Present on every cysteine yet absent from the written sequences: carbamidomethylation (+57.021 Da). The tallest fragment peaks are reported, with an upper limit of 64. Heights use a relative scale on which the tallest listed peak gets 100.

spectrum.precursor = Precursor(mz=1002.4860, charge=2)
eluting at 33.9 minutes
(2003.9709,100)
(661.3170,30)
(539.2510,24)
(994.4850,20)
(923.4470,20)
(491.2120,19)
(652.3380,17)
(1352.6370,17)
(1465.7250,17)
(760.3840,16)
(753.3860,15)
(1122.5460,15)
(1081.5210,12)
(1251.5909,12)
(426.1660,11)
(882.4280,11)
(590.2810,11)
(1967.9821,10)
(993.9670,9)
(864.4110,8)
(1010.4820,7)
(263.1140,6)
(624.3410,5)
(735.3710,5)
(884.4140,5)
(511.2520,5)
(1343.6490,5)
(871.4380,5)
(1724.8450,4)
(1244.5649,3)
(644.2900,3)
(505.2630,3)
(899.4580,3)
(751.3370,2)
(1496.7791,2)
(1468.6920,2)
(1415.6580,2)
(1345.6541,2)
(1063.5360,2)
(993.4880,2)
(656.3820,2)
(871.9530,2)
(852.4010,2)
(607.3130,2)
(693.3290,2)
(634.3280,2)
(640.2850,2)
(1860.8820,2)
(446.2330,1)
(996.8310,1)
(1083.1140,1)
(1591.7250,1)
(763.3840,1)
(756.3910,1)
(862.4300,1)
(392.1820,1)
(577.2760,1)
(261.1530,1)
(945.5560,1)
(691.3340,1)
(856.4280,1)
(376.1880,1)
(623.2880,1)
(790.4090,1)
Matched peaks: y2 = 261.1530; y3 = 376.1880; DYI internal = 392.1820; b3 = 426.1660; y4 = 491.2120; DYIL internal = 505.2630; b4 = 539.2510; y5 = 590.2810; a5 = 624.3410; b5-18 = 634.3280; y6-17 = 644.2900; b5 = 652.3380; y6 = 661.3170; b6-18 = 735.3710; b6 = 753.3860; y7 = 760.3840; y15-18^2 = 862.4300; b7-18 = 864.4110; y15^2 = 871.4380; b7 = 882.4280; y8 = 923.4470; prec-18^2 = 993.4880; prec-17^2 = 993.9670; y9 = 994.4850; b8 = 1010.4820; b9 = 1081.5210; y10 = 1122.5460; y11 = 1251.5909; b11 = 1343.6490; y12 = 1352.6370; y13 = 1465.7250; y15-17 = 1724.8450; prec = 2003.9709
Putative IDs:
1) FDYILTEQAYVAVDDNK (99%)
Precursor mass error: +2.5 ppm; Intensity explained: 85%; Bonds covered: 14 of 16; Precursor neutral mass: 2002.957 Da; Order taken from the database: F1-D2, N16-K17

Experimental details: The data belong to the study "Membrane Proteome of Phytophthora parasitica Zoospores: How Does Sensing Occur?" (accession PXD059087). The biological source of the sample is Phytophthora nicotianae. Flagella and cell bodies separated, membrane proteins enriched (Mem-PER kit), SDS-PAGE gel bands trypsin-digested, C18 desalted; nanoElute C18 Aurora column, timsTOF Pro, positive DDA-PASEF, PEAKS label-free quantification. Conditions of this sample: material: zoospore cell body membrane fraction; time: zoospore stage; medium: V8 liquid medium, then 2% water agar for 7 days, zoospores released in water; extract: membrane-enriched (Mem-PER), SDS-PAGE gel band in-gel tryptic digest. Digestion enzyme: trypsin. The instrument was timsTOF Pro.